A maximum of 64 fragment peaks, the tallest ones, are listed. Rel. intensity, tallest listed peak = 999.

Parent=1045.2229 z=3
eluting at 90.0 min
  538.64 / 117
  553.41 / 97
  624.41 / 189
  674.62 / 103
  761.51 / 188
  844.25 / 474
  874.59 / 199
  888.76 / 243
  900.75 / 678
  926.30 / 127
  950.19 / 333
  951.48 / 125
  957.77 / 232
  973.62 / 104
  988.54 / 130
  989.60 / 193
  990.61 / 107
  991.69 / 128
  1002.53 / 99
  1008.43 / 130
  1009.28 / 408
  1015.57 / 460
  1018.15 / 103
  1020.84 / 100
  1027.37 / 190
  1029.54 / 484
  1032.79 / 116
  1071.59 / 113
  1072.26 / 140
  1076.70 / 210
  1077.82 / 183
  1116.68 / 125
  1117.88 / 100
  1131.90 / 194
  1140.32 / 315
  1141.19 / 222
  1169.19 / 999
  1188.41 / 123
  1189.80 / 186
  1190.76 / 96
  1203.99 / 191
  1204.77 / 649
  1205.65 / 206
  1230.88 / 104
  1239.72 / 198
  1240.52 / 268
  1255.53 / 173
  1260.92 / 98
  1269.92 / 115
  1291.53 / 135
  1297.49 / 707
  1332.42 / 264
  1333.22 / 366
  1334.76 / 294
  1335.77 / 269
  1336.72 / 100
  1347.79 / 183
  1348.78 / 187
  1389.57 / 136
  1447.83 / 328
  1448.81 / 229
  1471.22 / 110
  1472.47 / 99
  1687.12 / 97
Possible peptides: no reliable match
Precursor neutral mass: 3132.647 Da

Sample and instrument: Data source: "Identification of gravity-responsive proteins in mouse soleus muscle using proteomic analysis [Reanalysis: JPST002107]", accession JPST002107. Biological source: Mus musculus. The proteins underwent trypsin digestion. Setup: LTQ Orbitrap Elite, CID. Expect fragment mass errors of up to 0.5 m/z.